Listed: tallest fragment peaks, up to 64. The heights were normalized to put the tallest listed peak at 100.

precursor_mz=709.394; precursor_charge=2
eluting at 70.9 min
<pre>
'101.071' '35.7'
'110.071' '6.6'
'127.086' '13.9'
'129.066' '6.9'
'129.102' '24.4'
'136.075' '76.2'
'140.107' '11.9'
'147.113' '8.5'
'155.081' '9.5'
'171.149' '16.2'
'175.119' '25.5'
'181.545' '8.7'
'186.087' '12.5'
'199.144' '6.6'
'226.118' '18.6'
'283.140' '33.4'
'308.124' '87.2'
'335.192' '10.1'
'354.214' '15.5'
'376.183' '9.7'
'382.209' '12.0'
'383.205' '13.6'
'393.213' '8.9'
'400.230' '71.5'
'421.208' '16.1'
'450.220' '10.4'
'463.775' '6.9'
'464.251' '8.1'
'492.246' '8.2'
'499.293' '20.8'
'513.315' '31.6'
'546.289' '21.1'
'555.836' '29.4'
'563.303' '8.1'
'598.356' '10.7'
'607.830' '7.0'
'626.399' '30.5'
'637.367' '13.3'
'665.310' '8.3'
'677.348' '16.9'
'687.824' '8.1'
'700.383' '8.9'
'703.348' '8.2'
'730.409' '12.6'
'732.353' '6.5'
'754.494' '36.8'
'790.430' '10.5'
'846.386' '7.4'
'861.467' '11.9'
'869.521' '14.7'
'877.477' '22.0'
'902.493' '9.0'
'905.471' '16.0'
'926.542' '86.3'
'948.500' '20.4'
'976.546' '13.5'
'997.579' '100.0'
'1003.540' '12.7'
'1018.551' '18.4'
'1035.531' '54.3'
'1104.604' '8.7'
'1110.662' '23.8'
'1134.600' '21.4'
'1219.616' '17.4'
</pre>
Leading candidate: SGYLAGDKLLPQR, 99%
Modifications: none | Molecular formula: C63H104N18O19 | Theoretical neutral mass: 1416.7725 Da | Share of listed intensity explained: 62% | Bond coverage: 10 of 12 | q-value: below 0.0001 | From protein: Moesin (MSN, P26038) | Location: 144-156 | Organism: Homo sapiens | Precursor neutral mass: 1416.773 Da
Marked peaks:
<pre>
'101.071' '35.7' imm Q
'110.071' '6.6' ?
'127.086' '13.9' ?
'129.066' '6.9' int AG
'129.102' '24.4' ?
'136.075' '76.2' imm Y
'140.107' '11.9' ?
'147.113' '8.5' ?
'155.081' '9.5' ?
'171.149' '16.2' ?
'175.119' '25.5' y1
'181.545' '8.7' ?
'186.087' '12.5' ?
'199.144' '6.6' ?
'226.118' '18.6' int PQ
'283.140' '33.4' ?
'308.124' '87.2' b3
'335.192' '10.1' ?
'354.214' '15.5' ?
'376.183' '9.7' ?
'382.209' '12.0' ?
'383.205' '13.6' y3-NH3
'393.213' '8.9' a4
'400.230' '71.5' y3
'421.208' '16.1' b4
'450.220' '10.4' ?
'463.775' '6.9' y8^2
'464.251' '8.1' a5
'492.246' '8.2' b5
'499.293' '20.8' y9^2
'513.315' '31.6' y4
'546.289' '21.1' ?
'555.836' '29.4' y10^2
'563.303' '8.1' ?
'598.356' '10.7' ?
'607.830' '7.0' ?
'626.399' '30.5' y5
'637.367' '13.3' y11^2
'665.310' '8.3' ?
'677.348' '16.9' ?
'687.824' '8.1' ?
'700.383' '8.9' precursor-H2O^2
'703.348' '8.2' ?
'730.409' '12.6' ?
'732.353' '6.5' ?
'754.494' '36.8' y6
'790.430' '10.5' ?
'846.386' '7.4' ?
'861.467' '11.9' ?
'869.521' '14.7' y7
'877.477' '22.0' a9
'902.493' '9.0' ?
'905.471' '16.0' b9
'926.542' '86.3' y8
'948.500' '20.4' ?
'976.546' '13.5' ?
'997.579' '100.0' y9
'1003.540' '12.7' ?
'1018.551' '18.4' b10
'1035.531' '54.3' ?
'1104.604' '8.7' ?
'1110.662' '23.8' y10
'1134.600' '21.4' ?
'1219.616' '17.4' ?
</pre>
Further peaks fit a co-eluting peptide: GPQVSSALNLDTSK/2 at m/z 708.87, with 147.113 (y1) | 155.081 (b2) | 283.140 (b3) | 335.192 (y3) | 382.209 (b4) | 450.220 (y4) | 563.303 (y5) | 677.348 (y6) | 790.430 (y7) | 861.467 (y8) | 948.500 (y9) | 1035.531 (y10) | 1134.600 (y11)

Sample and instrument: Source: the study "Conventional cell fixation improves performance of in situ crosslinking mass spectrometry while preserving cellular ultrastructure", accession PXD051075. The study covers Escherichia coli and Homo sapiens. Peptides were produced with trypsin as the protease. Run on Orbitrap Eclipse, fragmented with HCD.